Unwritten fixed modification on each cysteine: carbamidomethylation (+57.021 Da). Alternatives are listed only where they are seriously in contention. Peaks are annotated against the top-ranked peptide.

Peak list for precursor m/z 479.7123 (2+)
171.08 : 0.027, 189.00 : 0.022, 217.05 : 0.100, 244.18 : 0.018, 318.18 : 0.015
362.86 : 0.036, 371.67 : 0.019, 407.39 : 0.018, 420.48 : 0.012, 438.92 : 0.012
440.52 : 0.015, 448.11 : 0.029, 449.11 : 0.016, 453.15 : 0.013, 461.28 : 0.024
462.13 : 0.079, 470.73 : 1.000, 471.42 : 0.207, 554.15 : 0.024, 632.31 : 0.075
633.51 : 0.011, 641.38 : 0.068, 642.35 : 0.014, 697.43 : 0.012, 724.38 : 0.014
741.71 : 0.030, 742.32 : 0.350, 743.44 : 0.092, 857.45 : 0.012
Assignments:
470.73 → parent-18^2
742.32 → y6
471.42 → parent-17^2
217.05 → b2
743.44 → y6+i
641.38 → y5
362.86 → y6-18^2
554.15 → y4
189.00 → a2
244.18 → y2
318.18 → b3
724.38 → y6-18
642.35 → y5+i
Best candidate: TDTSM(+15.99)YPK
Conf.: almost certain
Could also be: -
Elemental formula: C40H63N9O16S
Explained intensity: 83%
Cleavages seen: 4 of 7
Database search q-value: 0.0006
From protein: Beta-glucuronidase (Gusb, P12265)
Position in protein: 189-196
Taxon: Mus musculus
Order taken from the database: T1-D2, M5-Y6, P7-K8

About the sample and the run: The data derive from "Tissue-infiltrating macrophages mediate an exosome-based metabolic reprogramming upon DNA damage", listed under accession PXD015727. The specimen is from Mus musculus. Sample conditions: run type: fraction series; material: bone marrow-derived macrophage conditioned medium; medium: serum-free medium; time: 24 hours culture; extract: SDS-PAGE gel slices, in-gel trypsin digest. The sample was digested using trypsin. Mass spectrometer used: LTQ Orbitrap. The fragment scans are low resolution (about ±0.5 m/z).